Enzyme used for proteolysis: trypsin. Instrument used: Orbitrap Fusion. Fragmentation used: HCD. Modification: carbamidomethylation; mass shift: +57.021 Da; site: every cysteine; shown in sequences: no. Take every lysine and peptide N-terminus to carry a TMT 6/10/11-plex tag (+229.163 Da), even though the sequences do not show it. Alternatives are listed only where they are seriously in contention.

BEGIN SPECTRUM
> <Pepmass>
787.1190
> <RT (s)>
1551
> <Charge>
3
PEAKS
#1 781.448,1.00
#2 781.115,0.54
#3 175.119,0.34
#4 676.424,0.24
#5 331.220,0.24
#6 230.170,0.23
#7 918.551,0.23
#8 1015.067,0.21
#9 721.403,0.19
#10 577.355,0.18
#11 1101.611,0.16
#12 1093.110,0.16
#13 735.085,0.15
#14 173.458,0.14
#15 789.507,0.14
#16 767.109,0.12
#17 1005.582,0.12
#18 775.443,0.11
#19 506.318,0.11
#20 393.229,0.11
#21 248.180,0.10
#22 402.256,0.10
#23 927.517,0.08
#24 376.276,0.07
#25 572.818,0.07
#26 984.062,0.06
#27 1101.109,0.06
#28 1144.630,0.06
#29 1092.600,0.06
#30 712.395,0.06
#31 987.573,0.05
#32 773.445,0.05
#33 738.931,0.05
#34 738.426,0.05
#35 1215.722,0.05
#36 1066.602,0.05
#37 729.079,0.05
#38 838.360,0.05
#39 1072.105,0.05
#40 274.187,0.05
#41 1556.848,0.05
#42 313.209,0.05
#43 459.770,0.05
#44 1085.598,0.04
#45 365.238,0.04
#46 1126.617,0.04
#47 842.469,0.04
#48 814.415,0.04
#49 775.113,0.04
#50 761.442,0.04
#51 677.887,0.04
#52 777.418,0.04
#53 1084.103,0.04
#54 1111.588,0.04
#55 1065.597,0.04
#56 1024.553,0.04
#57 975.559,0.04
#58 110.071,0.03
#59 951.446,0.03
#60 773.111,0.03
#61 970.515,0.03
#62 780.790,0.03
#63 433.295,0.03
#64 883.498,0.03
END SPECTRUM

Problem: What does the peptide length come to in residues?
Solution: 16 amino acid residues.

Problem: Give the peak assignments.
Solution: y1 +R (175.12); y2 +R (331.22); y4 2+ +KD (402.26); y5 2+ +D (459.77); y7 +PE (1144.63); y7 2+ (572.82); y9 2+ +PI (677.89); y10 2+ +S (721.40); y12 2+ +LE (842.47); y14 2+ +AV (927.52); y15 2+ +L (984.06); b2 +YL (506.32); b3 +A (577.36); b4 +V (676.42); b5 +L (789.51); b6 +E (918.55); b7 +S (1005.58); b9 +PI (1215.72); b12 +PED (1556.85); b14 2+ +KD (1015.07); b15 2+ +R (1093.11); y2-H2O (313.21); y7-H2O (1126.62); y10-H2O 2+ (712.40); b7-H2O (987.57); b15-H2O 2+ (1084.10); a1 (365.24); precursor-H2O 3+ (781.12); precursor-NH3 3+ (781.45); int. PEDKD (814.42); int. PEDKDR (970.52); tag ion (230.17)

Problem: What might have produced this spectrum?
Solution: YLAVLESPIPEDKDRR
Confidence in the match: 99%

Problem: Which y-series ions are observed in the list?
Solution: y1, y2, y4, y5, y7, y9, y10, y12, y14 and y15.

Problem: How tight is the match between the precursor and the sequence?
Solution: The calculated value is m/z 787.1177, and the resulting error is +1.6 ppm.